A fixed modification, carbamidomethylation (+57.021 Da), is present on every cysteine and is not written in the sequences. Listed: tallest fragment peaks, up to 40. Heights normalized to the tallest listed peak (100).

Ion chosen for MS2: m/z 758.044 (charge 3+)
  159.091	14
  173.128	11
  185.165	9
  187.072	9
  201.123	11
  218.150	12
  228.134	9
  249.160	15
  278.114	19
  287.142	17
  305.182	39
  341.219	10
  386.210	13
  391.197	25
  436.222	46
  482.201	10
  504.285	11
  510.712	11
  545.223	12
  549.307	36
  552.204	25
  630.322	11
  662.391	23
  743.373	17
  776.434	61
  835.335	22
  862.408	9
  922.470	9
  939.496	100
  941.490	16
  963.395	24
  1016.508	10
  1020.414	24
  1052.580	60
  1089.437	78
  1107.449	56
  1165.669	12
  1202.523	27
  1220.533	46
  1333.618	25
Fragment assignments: 218.150 y2+, 305.182 y3+, 436.222 y4+, 549.307 y5+, 662.391 y6+, 776.434 y7+, 939.496 y8+, 1052.580 y9+, 1165.669 y10+, 552.204 b5+, 835.335 b7+, 963.395 b8+, 482.201 b8++, 1020.414 b9+, 510.712 b9++, 1107.449 b10+, 1220.533 b11+, 1333.618 b12+, 862.408 b15++, 201.123 y2-NH3+, 922.470 y8-NH3+, 1089.437 b10-H2O+, 545.223 b10-H2O++, 1202.523 b11-H2O+, 187.072 int GE, 228.134 int NL, 278.114 int YN, 341.219 int NLL, 391.197 int LYN, 504.285 int ILYN, 159.091 immonium W
Sequence: [Acetyl]-AGEDHPWQGSILYNLLMSAK - 99%
Modified residues: acetylation on the N-terminus | Formula: C102H154N26O31S | Monoisotopic mass: 2271.0994 Da | Intensity explained: 88% | Protein match: Nuclear receptor subfamily 0 group B member 1 (Nr0b1, Q61066) | Residues: 2-21 | Organism: Mus musculus | Measured neutral mass: 2271.110 Da | Order taken from the database: A1-H5, P6-W7, A19-K20

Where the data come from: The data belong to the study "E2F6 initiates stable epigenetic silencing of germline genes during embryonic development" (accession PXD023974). Sampled organism(s): Mus musculus. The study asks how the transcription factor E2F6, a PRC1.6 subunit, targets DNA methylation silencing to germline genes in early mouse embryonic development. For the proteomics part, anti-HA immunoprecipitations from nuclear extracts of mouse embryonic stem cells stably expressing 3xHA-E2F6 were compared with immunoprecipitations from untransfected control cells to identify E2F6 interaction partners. Experimental condition: strain: E14TG2a embryonic stem cells; material: nuclear extract; genotype: 3xHA-E2F6 expressing; treatment: anti-HA immunoprecipitation. The experiment used Q Exactive Plus as its mass spectrometer.